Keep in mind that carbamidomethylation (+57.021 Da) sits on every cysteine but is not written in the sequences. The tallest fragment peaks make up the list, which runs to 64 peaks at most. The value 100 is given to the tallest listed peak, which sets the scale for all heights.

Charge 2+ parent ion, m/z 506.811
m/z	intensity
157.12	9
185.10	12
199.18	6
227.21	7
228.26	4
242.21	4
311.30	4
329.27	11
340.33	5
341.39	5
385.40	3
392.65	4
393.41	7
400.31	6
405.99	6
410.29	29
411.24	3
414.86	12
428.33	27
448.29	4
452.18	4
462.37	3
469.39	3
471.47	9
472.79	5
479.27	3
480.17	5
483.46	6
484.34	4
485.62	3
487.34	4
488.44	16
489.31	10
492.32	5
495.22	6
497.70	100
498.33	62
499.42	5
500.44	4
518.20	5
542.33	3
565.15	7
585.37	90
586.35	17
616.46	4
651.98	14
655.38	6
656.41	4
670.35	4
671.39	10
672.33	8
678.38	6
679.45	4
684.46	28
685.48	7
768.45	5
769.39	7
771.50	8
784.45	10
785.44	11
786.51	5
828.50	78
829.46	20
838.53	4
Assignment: ALGSVSPLLR, probability 99%
Modified residues: none
Calculated mass: 1011.6077 Da
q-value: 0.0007
Precursor neutral mass: 1011.607 Da
Stretches of unproven order: S6-L9
Peak labels:
ion	m/z
precursor-H2O^2	497.70
y5	585.37
y8	828.50
b5-H2O	410.29
y6	684.46
b5	428.33
y8 isotope	829.46
y5 isotope	586.35
y8^2	414.86
b2	185.10
b4	329.27
y9^2	471.47
a2 or y1-H2O	157.12
y7	771.50
y6 isotope	685.48
a5	400.31
a6	487.34
b9	838.53
b3	242.21
b5-H2O isotope	411.24

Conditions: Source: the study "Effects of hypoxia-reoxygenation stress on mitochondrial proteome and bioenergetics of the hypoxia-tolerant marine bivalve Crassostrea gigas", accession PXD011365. The sample is from Magallana gigas. Experimental condition: material: gill mitochondria; extract: phosphoprotein-enriched mitochondrial proteins. Enzyme: trypsin. The technique used to fragment the peptides was CID. The fragment scans are low resolution (about ±0.5 m/z).